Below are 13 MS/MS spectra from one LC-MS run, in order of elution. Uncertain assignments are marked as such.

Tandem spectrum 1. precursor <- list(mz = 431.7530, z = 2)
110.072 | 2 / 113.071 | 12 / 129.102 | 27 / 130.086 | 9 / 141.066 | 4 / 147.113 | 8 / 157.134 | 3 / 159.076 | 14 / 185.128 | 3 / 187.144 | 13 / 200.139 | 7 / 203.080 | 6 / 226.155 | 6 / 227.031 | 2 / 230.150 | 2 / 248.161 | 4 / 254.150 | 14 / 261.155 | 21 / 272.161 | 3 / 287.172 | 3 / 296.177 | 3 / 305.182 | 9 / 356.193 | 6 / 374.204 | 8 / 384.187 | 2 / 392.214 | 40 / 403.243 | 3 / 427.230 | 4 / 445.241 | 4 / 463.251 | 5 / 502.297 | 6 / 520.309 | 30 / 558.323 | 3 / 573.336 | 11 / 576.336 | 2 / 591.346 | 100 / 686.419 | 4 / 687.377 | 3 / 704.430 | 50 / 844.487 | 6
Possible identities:
* GTIAKSGTK (confidence 0.99)
Molecular formula: C36H67N11O13
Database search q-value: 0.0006
Precursor neutral mass: 861.491 Da
Stretches of unproven order: none
What each peak is: 591.346 (y6), 704.430 (y7), 392.214 (y4), 520.309 (y5), 129.102 (y1-H2O), 159.076 (b2), 254.150 (b3-H2O), 573.336 (y6-H2O), 130.086 (y1-NH3), 305.182 (y3), 374.204 (y4-H2O), 147.113 (y1), 200.139 (internal AK), 502.297 (y5-H2O), 248.161 (y2), 686.419 (y7-H2O), 141.066 (b2-H2O), 185.128 (internal IA), 157.134 (internal IA-CO), 272.161 (b3), 296.177 (y6^2), 287.172 (y3-H2O), 403.243 (y8^2), 558.323 (b6), 230.150 (y2-H2O)

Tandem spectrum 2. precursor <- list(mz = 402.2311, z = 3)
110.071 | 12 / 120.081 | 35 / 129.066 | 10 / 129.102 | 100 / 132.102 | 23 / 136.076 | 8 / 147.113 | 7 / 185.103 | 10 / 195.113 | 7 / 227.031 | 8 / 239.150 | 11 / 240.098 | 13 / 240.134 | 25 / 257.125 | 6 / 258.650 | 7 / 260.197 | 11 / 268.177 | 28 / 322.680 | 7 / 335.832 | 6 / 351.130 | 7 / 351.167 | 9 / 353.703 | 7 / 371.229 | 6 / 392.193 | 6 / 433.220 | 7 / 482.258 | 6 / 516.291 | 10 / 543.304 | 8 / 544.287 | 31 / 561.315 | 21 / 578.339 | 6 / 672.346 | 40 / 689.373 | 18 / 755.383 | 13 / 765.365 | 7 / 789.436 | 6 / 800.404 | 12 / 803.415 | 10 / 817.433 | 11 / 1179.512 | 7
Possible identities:
* KRFEQQQKL (confidence 0.99)
Molecular formula: C53H89N17O15
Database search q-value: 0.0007
Precursor neutral mass: 1203.671 Da
Stretches of unproven order: K1-E4
What each peak is: 672.346 (b5-NH3), 120.081 (imm(F)), 544.287 (b4-NH3), 268.177 (b2-NH3), 132.102 (y1), 561.315 (b4), 689.373 (b5), 800.404 (b6-NH3), 260.197 (y2), 817.433 (b6), 543.304 (b4-H2O), 433.220 (internal RFE), 257.125 (internal QQ), 789.436 (a6), 371.229 (y3-NH3)

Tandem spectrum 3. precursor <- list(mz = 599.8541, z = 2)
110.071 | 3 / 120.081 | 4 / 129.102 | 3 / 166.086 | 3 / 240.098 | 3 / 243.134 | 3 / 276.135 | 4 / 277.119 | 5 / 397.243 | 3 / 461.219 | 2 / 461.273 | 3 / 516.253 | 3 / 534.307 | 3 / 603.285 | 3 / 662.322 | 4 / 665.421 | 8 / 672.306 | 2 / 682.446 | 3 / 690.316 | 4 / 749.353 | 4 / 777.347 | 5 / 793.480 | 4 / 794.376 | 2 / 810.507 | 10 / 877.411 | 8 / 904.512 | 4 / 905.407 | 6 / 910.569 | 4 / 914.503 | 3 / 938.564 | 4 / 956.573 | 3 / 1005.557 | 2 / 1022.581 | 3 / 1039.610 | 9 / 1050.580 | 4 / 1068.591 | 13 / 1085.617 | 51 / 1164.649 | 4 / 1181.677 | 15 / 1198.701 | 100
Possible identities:
* KRRLQQQEL (confidence 0.99)
Molecular formula: C50H91N19O15
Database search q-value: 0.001
Precursor neutral mass: 1197.694 Da
Stretches of unproven order: K1-R2, R3-Q5
What each peak is: 1198.701 (precursor), 810.507 (b6), 665.421 (b5-NH3), 793.480 (b6-NH3), 938.564 (b7), 1050.580 (b8-NH3), 910.569 (a7), 534.307 (b8^2), 682.446 (b5), 461.273 (b7-NH3^2), 397.243 (b6-NH3^2), 914.503 (y7), 243.134 (y2-H2O)
Probably mixed in: GRSSQSSSQQF, charge 2, m/z 599.78; its peaks: 166.086 (y1), 516.253 (b5), 603.285 (b6), 690.316 (b7), 777.347 (b8), 905.407 (b9)

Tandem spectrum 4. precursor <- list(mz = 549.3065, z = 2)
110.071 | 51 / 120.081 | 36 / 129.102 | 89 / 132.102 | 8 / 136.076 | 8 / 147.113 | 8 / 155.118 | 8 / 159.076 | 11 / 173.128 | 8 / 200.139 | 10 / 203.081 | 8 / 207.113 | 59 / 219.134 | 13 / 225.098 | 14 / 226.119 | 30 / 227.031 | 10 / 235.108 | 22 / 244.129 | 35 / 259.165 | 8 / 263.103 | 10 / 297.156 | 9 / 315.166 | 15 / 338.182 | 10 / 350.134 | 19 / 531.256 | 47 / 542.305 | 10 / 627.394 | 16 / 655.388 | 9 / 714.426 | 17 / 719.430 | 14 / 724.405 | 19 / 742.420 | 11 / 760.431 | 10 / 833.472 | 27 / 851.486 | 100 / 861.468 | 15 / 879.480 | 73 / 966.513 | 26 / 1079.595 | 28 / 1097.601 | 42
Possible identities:
* REKQLSHSL (confidence 0.99)
Molecular formula: C46H80N16O15
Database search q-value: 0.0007
Precursor neutral mass: 1096.598 Da
Stretches of unproven order: R1-Q4
What each peak is: 851.486 (a7), 879.480 (b7), 110.071 (imm(H)), 1097.601 (precursor), 966.513 (b8), 724.405 (b6-H2O), 714.426 (a6), 627.394 (a5), 861.468 (b7-H2O), 219.134 (y2), 742.420 (b6), 338.182 (y3-H2O), 542.305 (b4), 655.388 (b5), 132.102 (y1)

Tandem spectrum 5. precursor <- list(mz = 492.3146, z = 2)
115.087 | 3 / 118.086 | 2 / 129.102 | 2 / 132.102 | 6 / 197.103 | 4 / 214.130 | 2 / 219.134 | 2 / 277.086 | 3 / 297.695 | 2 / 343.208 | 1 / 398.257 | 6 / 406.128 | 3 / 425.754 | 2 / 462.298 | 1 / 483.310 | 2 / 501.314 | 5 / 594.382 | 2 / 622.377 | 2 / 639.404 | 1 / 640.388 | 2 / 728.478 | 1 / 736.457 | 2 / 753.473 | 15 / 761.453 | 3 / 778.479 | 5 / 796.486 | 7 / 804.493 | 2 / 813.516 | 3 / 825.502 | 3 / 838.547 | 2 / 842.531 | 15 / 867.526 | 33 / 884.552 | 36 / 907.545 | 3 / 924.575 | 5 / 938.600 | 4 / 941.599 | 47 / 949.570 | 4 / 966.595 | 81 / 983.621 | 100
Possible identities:
* GRLRGVRAV (confidence 0.90)
Molecular formula: C41H78N18O10
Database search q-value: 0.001
Precursor neutral mass: 982.615 Da
Stretches of unproven order: G1-R2, L3-R4, G5-V6
What each peak is: 983.621 (precursor), 753.473 (y7-NH3), 398.257 (b7^2), 501.314 (y5), 778.479 (b7-NH3), 197.103 (b2-NH3), 622.377 (b6-NH3), 214.130 (b2), 640.388 (y6-NH3), 483.310 (b4), 118.086 (y1), 639.404 (b6)

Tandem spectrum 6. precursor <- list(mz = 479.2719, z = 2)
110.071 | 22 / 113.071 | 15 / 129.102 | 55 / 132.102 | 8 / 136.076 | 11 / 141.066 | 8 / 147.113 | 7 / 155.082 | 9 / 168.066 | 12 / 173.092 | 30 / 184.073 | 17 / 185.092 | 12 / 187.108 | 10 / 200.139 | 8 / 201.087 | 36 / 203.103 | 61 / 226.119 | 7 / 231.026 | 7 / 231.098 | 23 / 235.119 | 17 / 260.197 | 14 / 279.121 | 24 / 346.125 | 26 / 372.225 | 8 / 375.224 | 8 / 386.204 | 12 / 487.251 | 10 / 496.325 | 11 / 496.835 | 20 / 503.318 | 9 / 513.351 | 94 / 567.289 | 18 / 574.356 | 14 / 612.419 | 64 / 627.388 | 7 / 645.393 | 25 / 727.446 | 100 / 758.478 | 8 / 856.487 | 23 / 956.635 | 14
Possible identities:
* TEDVPRKL (confidence 0.99)
Molecular formula: C41H72N12O14
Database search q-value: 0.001
Precursor neutral mass: 956.529 Da
Stretches of unproven order: P5-R6
What each peak is: 727.446 (y6), 513.351 (y4), 612.419 (y5), 203.103 (a2), 346.125 (b3), 231.098 (b2), 856.487 (y7), 260.197 (y2), 496.325 (y4-NH3), 132.102 (y1)
Probably mixed in: AEIAAKDKL, charge 2, m/z 479.78; its peaks: 201.087 (b2), 375.224 (y3), 503.318 (y4), 574.356 (y5), 645.393 (y6), 758.478 (y7)

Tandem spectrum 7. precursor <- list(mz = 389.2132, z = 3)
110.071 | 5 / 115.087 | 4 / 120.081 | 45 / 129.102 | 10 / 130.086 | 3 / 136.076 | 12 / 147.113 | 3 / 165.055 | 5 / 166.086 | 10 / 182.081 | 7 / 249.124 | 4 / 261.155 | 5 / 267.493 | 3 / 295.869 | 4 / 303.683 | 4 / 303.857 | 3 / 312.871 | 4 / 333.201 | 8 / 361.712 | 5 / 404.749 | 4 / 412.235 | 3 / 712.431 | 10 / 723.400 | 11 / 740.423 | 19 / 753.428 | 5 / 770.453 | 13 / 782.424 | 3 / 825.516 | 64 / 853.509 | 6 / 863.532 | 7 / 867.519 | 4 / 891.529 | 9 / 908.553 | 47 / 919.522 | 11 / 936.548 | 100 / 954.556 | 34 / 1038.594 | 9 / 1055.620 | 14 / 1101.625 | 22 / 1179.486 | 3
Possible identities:
* RRQGKNLM[Oxidation]F (confidence 0.90)
Molecular formula: C49H84N18O13S
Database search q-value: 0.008
Precursor neutral mass: 1164.618 Da
Stretches of unproven order: R1-N6
What each peak is: 936.548 (b8-CH4SO), 825.516 (a7), 120.081 (imm(F)), 740.423 (b6), 723.400 (b6-NH3), 166.086 (y1), 712.431 (a6), 853.509 (b7), 361.712 (b6-H2O^2), 249.124 (y2-CH4SO)

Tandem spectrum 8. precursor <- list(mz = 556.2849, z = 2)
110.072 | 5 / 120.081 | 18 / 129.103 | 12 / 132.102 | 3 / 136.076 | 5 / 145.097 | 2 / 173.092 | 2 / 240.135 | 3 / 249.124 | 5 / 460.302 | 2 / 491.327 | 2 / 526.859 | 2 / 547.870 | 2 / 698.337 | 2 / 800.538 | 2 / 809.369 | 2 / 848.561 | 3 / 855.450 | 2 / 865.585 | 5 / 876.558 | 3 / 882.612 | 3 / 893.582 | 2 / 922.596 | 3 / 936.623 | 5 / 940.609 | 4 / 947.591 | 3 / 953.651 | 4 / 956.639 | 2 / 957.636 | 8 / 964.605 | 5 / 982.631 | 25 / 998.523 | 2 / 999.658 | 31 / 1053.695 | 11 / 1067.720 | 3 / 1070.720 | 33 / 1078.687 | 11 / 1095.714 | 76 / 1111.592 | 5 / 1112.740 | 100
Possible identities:
* ATLQESTFSK (confidence 0.60)
Precursor neutral mass: 1110.555 Da
What each peak is: 120.081 (imm(F)), 129.103 (y1-H2O), 698.337 (y6), 809.369 (y7-NH3), 173.092 (b2), 145.097 (a2)

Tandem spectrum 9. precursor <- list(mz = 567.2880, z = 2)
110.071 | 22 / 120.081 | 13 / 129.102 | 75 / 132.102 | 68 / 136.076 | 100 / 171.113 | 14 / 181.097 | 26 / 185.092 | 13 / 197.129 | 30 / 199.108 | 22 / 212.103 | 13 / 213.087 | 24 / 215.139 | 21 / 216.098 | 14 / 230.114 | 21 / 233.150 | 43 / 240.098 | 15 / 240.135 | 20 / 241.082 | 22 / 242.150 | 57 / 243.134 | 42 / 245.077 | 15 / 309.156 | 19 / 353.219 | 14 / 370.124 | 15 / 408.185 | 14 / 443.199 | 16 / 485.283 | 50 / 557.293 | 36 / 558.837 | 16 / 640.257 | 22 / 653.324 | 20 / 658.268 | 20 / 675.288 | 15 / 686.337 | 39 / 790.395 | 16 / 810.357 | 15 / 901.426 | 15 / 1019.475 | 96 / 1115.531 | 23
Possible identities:
* KELADESQTL (confidence 0.90)
Molecular formula: C47H80N12O20
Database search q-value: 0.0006
Precursor neutral mass: 1132.561 Da
Stretches of unproven order: K1-D5, S7-Q8
What each peak is: 132.102 (y1), 233.150 (y2), 686.337 (b6), 557.293 (b5), 215.139 (y2-H2O), 240.135 (b2-H2O), 901.426 (b8), 675.288 (y6-NH3), 353.219 (b3-H2O)

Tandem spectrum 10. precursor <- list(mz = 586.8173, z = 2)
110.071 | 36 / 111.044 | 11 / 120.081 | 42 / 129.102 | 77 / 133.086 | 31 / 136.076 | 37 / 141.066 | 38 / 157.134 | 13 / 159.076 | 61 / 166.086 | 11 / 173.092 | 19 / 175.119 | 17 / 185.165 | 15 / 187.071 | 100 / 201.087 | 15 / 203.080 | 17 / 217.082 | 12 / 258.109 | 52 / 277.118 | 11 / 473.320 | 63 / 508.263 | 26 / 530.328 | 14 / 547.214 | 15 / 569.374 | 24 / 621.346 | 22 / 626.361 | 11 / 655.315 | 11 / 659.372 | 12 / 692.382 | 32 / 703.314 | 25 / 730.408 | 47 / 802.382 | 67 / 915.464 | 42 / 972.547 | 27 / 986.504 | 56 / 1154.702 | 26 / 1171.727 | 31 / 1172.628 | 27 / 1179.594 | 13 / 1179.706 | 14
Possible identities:
* AEGGKAELERL (confidence 0.99)
Molecular formula: C49H85N15O18
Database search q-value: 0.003
Precursor neutral mass: 1171.620 Da
Stretches of unproven order: A1-E2, G4-K5, L8-L11
What each peak is: 258.109 (b3), 730.408 (y6), 972.547 (y9), 1172.628 (precursor), 173.092 (a2), 201.087 (b2), 530.328 (y4), 659.372 (y5)
Probably mixed in: GEALVRHDEF, charge 2, m/z 586.79; its peaks: 166.086 (y1), 187.071 (b2), 547.214 (y4), 626.361 (b6), 703.314 (y5), 802.382 (y6), 915.464 (y7), 986.504 (y8)

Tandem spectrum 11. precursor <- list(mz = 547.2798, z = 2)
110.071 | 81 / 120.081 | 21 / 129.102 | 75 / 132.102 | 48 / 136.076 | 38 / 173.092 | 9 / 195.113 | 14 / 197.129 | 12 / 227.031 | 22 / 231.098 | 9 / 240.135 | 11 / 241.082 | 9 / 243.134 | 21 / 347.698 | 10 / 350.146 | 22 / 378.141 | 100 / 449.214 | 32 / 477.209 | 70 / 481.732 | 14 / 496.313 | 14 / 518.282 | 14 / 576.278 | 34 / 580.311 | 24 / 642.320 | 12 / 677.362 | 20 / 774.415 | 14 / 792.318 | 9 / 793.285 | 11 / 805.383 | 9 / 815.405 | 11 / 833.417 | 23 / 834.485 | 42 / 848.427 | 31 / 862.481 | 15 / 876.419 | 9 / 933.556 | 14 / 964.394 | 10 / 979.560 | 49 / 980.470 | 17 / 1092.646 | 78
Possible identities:
* [Gln->pyro-Glu]-QEHVVKEEL (confidence 0.99)
Molecular formula: C48H76N12O17
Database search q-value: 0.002
Precursor neutral mass: 1092.545 Da
Stretches of unproven order: Q1-E2, K6-E7
What each peak is: 378.141 (b3), 110.071 (imm(H)), 477.209 (b4), 132.102 (y1), 576.278 (b5), 449.214 (a4), 833.417 (b7), 350.146 (a3), 243.134 (y2-H2O), 518.282 (y4), 481.732 (b8^2), 815.405 (b7-H2O), 241.082 (b2)

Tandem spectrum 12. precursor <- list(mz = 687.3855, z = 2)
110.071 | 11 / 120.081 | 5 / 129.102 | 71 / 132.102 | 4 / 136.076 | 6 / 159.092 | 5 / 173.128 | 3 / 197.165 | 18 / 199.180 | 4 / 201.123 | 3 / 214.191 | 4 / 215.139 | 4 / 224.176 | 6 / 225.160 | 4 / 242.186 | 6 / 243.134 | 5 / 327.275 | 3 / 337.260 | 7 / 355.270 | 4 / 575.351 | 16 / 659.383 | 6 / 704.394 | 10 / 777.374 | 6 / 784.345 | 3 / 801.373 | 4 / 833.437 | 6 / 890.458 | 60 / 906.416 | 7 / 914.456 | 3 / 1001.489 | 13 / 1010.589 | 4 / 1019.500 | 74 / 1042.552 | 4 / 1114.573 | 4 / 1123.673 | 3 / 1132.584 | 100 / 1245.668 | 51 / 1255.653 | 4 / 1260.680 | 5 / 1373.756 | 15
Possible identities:
* KLLEGEESRISL (confidence 0.99)
Molecular formula: C59H104N16O21
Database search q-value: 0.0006
Precursor neutral mass: 1372.756 Da
Stretches of unproven order: S8-R9, I10-S11
What each peak is: 1132.584 (y10), 1019.500 (y9), 890.458 (y8), 1245.668 (y11), 575.351 (y5), 1373.756 (precursor), 1001.489 (y9-H2O), 704.394 (y6), 337.260 (b3-H2O), 224.176 (b2-H2O), 242.186 (b2), 833.437 (y7), 243.134 (internal LE), 132.102 (y1), 225.160 (b2-NH3), 355.270 (b3), 1042.552 (b9), 215.139 (internal LE-CO), 1114.573 (y10-H2O), 214.191 (a2), 201.123 (y2-H2O), 327.275 (a3)

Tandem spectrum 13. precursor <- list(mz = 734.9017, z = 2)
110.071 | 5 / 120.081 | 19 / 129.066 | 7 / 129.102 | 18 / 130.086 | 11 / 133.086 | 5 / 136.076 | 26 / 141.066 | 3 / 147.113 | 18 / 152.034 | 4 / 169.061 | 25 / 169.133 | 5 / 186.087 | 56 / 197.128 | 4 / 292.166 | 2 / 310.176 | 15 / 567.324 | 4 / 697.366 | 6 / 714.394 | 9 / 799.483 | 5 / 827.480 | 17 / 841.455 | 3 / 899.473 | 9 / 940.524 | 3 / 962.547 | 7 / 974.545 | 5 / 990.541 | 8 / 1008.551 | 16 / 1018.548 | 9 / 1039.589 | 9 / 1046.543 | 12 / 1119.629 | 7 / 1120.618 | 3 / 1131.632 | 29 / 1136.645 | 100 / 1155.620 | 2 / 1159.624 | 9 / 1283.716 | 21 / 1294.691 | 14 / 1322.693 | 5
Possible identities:
* GQFPVVRDFLYK (confidence 0.99)
Molecular formula: C71H105N17O17
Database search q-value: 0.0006
Precursor neutral mass: 1467.789 Da
Stretches of unproven order: G1-Q2, R7-D8
What each peak is: 1136.645 (y9), 186.087 (b2), 1131.632 (a10), 136.076 (imm(Y)), 169.061 (b2-NH3), 1283.716 (y10), 120.081 (imm(F)), 129.102 (y1-H2O), 147.113 (y1), 310.176 (y2), 1294.691 (a11), 1046.543 (b9), 130.086 (y1-NH3), 1018.548 (a9), 899.473 (b8), 1159.624 (b10), 714.394 (internal PVVRDF), 1039.589 (y8), 1119.629 (y9-NH3), 169.133 (internal PV-CO), 1322.693 (b11), 197.128 (internal PV), 567.324 (internal PVVRD), 940.524 (y7), 841.455 (y6), 292.166 (y2-H2O)

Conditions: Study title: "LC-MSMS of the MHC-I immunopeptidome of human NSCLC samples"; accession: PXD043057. The material is from Homo sapiens. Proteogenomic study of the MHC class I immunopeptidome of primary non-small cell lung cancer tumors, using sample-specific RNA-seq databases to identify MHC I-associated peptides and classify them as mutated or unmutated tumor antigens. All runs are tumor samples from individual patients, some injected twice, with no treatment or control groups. Sample details: material: lung tumor tissue; clinical group: non-small cell lung carcinoma; extract: MHC class I immunoprecipitation (W6/32), eluted peptides. The analysis was done without digesting the sample with a protease. Recorded on orbitrap.